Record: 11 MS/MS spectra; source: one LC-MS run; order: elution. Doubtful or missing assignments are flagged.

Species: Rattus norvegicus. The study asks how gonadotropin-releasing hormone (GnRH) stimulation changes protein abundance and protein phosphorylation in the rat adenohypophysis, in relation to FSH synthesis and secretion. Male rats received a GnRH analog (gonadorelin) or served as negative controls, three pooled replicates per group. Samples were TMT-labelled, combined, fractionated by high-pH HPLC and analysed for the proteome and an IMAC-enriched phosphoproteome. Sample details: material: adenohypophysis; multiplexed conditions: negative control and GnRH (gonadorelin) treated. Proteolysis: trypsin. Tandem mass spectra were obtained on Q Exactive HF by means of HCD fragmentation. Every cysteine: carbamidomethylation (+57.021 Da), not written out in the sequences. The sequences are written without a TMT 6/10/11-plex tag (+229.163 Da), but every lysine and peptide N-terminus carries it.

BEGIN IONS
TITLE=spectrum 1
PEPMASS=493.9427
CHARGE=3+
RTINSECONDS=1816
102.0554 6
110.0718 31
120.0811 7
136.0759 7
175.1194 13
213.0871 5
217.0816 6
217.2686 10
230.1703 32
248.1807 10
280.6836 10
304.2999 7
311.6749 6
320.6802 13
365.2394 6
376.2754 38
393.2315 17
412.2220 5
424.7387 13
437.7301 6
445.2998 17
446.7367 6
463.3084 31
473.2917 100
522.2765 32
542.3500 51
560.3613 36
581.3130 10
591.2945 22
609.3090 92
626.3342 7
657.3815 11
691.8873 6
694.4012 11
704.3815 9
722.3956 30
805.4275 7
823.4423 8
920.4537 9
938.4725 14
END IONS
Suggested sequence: no reliable match

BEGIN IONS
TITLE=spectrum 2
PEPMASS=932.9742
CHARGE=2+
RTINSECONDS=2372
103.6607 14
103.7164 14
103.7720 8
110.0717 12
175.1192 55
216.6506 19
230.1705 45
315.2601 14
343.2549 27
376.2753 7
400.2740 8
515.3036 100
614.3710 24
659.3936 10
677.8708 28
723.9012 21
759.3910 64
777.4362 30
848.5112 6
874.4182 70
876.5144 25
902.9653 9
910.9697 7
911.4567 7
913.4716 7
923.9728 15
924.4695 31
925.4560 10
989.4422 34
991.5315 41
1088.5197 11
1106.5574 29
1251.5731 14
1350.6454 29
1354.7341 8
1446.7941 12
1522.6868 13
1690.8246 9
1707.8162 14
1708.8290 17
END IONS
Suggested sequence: LGDVYVN(+0.98)DAFGTAHR, probability 99%
Mods: deamidation on N7
Theoretical neutral mass: 1863.9318 Da
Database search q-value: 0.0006
Order not shown by the fragments: A9-H14
Assigned peaks: 110.0717 is immonium H, 175.1192 is y1, 230.1705 is cleaved tag, 315.2601 is a1, 343.2549 is b1, 400.2740 is b2, 515.3036 is b3, 614.3710 is b4, 759.3910 is y7, 777.4362 is b5, 874.4182 is y8, 923.9728 is parent-H2O^2, 924.4695 is parent-NH3^2, 989.4422 is y9, 991.5315 is b7, 1088.5197 is y10, 1106.5574 is b8, 1251.5731 is y11, 1350.6454 is y12, 1522.6868 is y14, 1690.8246 is b14

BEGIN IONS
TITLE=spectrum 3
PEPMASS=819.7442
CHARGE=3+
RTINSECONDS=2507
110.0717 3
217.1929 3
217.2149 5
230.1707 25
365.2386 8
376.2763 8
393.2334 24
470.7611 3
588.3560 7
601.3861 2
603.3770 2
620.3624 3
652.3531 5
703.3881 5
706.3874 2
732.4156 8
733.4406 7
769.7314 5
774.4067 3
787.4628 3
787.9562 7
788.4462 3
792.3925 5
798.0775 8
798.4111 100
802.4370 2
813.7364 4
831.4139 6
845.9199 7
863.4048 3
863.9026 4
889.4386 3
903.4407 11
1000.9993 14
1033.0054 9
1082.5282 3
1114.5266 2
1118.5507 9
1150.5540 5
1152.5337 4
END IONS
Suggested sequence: YPIEHGIITNWDDM(+15.99)EK + a sodium ion in place of a proton (+21.982 Da) (site open), probability 40% / another sequence or form, probability 60%
Assigned peaks: 110.0717 is immonium H, 230.1707 is cleaved tag, 365.2386 is a1, 376.2763 is y1, 393.2334 is b1, 588.3560 is y3-CH4SO, 603.3770 is b3, 652.3531 is y3, 703.3881 is y4-CH4SO, 732.4156 is b4, 798.4111 is parent-CH4SO^3, 813.7364 is parent-H2O^3, 831.4139 is y12-CH4SO^2, 845.9199 is b12^2, 863.4048 is y12^2, 863.9026 is y12^2 13C, 903.4407 is b13^2, 1000.9993 is y15-CH4SO^2, 1033.0054 is y15^2

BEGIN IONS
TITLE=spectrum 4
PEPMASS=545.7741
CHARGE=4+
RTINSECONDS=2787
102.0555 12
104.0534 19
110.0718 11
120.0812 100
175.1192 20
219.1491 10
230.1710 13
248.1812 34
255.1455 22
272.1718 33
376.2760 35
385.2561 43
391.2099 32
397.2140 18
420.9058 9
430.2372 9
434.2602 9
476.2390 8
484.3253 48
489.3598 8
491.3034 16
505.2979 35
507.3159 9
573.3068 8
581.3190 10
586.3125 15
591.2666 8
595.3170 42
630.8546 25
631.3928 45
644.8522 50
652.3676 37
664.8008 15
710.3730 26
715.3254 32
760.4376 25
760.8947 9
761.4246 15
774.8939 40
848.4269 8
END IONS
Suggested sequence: GFAFVTFDDHDSVDK, carrying a sodium ion in place of a proton (+21.982 Da) at an undetermined site, probability 90%
Assigned peaks: 110.0718 is immonium H, 120.0812 is immonium F, 230.1710 is cleaved tag, 376.2760 is y1, 434.2602 is b2, 491.3034 is y2, 505.2979 is b3, 591.2666 is y8^2, 652.3676 is b4, 664.8008 is y9^2, 715.3254 is y10^2

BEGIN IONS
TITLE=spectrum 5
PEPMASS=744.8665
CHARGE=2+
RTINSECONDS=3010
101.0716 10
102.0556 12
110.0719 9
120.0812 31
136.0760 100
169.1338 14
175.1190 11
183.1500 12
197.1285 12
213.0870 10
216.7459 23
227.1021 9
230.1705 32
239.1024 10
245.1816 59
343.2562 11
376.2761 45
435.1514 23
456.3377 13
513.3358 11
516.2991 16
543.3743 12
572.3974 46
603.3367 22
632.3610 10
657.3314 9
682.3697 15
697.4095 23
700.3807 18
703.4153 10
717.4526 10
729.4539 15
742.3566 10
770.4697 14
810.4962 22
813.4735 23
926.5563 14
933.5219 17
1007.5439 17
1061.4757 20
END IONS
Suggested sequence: LISWYDNEYG, probability 80% / another sequence or form, probability 20%
Assigned peaks: 102.0556 is immonium E, 136.0760 is immonium Y, 230.1705 is cleaved tag, 239.1024 is y2, 343.2562 is b1, 456.3377 is b2, 543.3743 is b3, 729.4539 is b4, 1007.5439 is b6

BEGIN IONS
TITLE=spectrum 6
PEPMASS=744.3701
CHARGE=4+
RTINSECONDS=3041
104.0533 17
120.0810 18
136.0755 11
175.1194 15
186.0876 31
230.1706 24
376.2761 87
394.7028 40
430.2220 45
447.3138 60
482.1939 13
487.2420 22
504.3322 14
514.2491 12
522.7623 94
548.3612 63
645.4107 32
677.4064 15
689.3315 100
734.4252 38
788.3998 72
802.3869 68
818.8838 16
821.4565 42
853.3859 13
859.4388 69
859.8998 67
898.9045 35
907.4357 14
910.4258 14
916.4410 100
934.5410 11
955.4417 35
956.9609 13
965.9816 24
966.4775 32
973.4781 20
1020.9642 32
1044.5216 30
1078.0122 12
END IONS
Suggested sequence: AEGSDVANAVLDGADCIMLSGETAK and a sodium ion in place of a proton (+21.982 Da), position not fixed by the fragments, probability 90%
Assigned peaks: 104.0533 is immonium M, 186.0876 is internal-AN, 230.1706 is cleaved tag, 376.2761 is y1, 447.3138 is y2, 548.3612 is y3, 677.4064 is y4, 689.3315 is b5, 734.4252 is y5, 788.3998 is b6, 802.3869 is y13^2, 821.4565 is y6, 859.4388 is b7, 859.8998 is y14^2, 907.4357 is y15-H2O^2, 916.4410 is y15^2, 934.5410 is y7, 965.9816 is y16^2, 966.4775 is y16^2 13C, 973.4781 is b8, 1044.5216 is b9

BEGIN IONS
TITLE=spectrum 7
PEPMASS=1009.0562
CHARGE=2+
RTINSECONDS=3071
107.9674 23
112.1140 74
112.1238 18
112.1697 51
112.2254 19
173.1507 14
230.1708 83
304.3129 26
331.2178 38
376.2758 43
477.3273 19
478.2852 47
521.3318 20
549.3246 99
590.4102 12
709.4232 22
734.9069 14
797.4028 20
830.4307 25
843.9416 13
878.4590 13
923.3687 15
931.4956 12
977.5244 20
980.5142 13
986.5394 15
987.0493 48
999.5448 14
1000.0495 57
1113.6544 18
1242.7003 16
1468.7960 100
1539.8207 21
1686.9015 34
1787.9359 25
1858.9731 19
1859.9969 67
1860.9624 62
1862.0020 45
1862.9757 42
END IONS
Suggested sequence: TFAPEEISAMVLTK, carrying a sodium ion in place of a proton (+21.982 Da) at an undetermined site, probability 90%
Species: Rattus norvegicus
Assigned peaks: 230.1708 is cleaved tag, 331.2178 is b1, 376.2758 is y1, 477.3273 is y2, 478.2852 is b2, 521.3318 is a3, 549.3246 is b3, 590.4102 is y3, 734.9069 is y11^2, 797.4028 is b5, 843.9416 is y13^2, 1000.0495 is parent-H2O^2, 1468.7960 is y11, 1539.8207 is y12, 1686.9015 is y13

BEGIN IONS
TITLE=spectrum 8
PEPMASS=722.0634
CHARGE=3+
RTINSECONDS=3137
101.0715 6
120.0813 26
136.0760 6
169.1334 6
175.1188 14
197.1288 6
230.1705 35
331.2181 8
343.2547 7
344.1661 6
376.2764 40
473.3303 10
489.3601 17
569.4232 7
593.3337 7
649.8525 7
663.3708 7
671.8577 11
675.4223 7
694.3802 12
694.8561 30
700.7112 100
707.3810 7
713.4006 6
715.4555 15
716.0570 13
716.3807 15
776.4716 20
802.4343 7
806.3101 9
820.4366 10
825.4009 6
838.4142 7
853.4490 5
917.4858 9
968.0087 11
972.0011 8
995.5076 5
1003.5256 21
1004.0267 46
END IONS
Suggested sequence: TQGFLALFSGDTGEIK plus a sodium ion in place of a proton (+21.982 Da), site not determined, probability 90%
Species: Rattus norvegicus
Assigned peaks: 101.0715 is immonium Q, 120.0813 is immonium F, 230.1705 is cleaved tag, 331.2181 is b1, 376.2764 is y1, 489.3601 is y2, 663.3708 is b4, 675.4223 is y4, 694.8561 is y11^2, 716.0570 is parent-H2O^3, 716.3807 is parent-NH3^3, 776.4716 is y5, 853.4490 is y14^2, 917.4858 is y15^2

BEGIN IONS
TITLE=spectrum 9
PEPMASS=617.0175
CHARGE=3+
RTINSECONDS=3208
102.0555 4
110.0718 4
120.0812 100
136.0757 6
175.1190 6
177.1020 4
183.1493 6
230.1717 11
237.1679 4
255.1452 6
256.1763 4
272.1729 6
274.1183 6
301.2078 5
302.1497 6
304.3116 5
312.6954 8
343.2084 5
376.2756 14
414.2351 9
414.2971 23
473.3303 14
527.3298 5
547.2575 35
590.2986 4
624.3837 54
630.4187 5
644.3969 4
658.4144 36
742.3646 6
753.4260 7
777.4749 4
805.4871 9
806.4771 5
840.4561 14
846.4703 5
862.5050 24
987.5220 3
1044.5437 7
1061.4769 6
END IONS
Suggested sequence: ALPFFGFSEPLAAPR, probability 90%
Mods: only the fixed ones
Theoretical neutral mass: 1848.0137 Da
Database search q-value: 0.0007
Species: Rattus norvegicus
Order not shown by the fragments: P3-F4, L11-A12
Assigned peaks: 102.0555 is immonium E, 120.0812 is immonium F, 175.1190 is y1, 230.1717 is cleaved tag, 255.1452 is y2-NH3, 272.1729 is y2, 301.2078 is b1, 312.6954 is y6^2, 343.2084 is y3, 414.2971 is b2, 527.3298 is y5, 624.3837 is y6, 630.4187 is a4, 658.4144 is b4, 753.4260 is y7, 805.4871 is b5, 840.4561 is y8, 862.5050 is b6, 987.5220 is y9, 1044.5437 is y10

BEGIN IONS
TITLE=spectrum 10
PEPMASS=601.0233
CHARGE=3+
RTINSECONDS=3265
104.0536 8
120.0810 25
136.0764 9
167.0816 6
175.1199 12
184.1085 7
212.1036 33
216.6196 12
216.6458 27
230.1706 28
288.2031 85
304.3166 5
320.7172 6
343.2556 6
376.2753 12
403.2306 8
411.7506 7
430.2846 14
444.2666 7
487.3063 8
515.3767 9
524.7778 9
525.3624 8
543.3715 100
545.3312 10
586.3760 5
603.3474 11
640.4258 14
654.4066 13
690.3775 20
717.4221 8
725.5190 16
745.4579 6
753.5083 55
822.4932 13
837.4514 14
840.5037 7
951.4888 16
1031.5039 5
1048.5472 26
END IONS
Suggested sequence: ISLPLPNFSSLN(+0.98)LR, probability 90%
Mods: deamidation on N12
Theoretical neutral mass: 1800.0348 Da
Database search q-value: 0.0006
Species: Rattus norvegicus
Order not shown by the fragments: S10-L11
Assigned peaks: 120.0810 is immonium F, 175.1199 is y1, 184.1085 is internal-PN-CO, 212.1036 is internal-PN, 230.1706 is cleaved tag, 288.2031 is y2, 343.2556 is b1, 403.2306 is y3, 430.2846 is b2, 515.3767 is a3, 524.7778 is y9^2, 525.3624 is b3-H2O, 543.3715 is b3, 603.3474 is y5, 640.4258 is b4, 690.3775 is y6, 725.5190 is a5, 753.5083 is b5, 837.4514 is y7, 951.4888 is y8, 1031.5039 is y9-NH3, 1048.5472 is y9

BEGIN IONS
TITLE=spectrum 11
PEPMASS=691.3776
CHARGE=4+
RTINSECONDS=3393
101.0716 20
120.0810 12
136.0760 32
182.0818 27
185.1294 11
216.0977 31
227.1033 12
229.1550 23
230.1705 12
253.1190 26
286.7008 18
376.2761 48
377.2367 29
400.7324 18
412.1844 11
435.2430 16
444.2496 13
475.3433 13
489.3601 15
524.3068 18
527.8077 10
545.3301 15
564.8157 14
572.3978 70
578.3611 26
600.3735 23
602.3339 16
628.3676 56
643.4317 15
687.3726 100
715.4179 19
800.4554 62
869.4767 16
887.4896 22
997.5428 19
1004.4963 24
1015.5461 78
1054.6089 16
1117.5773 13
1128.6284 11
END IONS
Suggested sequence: DGTVLCELINSLYPEGQAPVK as its M+1 isotope, probability 85% / another sequence or form, probability 15%
Mods: only the fixed ones
Theoretical neutral mass: 2760.4774 Da
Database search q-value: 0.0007
Species: Rattus norvegicus
Order not shown by the fragments: D1-V4, C6-E7, I9-Y13, P14-Q17
Assigned peaks: 101.0716 is immonium Q, 136.0760 is immonium Y, 230.1705 is cleaved tag, 286.7008 is y3^2, 376.2761 is y1, 412.1844 is internal-PEGQ, 475.3433 is y2, 527.8077 is y8^2, 572.3978 is y3, 602.3339 is b4, 643.4317 is y4, 715.4179 is b5, 1004.4963 is b7, 1054.6089 is y8, 1117.5773 is b8